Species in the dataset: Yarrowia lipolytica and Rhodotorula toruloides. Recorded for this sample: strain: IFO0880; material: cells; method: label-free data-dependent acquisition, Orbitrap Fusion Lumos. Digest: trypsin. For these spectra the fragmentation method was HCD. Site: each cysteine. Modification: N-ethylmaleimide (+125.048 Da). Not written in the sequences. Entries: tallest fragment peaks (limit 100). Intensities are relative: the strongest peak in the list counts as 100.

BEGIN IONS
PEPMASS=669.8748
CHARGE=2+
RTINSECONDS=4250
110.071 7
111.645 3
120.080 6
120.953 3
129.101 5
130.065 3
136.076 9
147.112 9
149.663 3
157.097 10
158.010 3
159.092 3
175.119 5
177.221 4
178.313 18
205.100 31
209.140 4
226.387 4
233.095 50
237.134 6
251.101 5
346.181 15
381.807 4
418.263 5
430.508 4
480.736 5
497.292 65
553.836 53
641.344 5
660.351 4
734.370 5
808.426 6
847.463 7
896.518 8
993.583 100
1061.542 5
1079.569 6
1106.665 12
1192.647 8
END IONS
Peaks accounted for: imm(H) = 110.07, y1-H2O+ = 129.10, y1+ = 147.11, a2+ = 205.10, b2+ = 233.10, b3+ = 346.18, y4+ = 418.26, y9++ = 497.29, y10++ = 553.84, y8+ = 896.52, y9+ = 993.58, b10-H2O+ = 1061.54, b10+ = 1079.57, y10+ = 1106.67, b11+ = 1192.65
Possible peptides:
#1 TMLPDHILSALK (confidence 99%)
PTMs: none | Precursor mass error: -2.0 ppm | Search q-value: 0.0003 | Order not fixed by the main ion series: T1-M2, D5-L8, S9-A10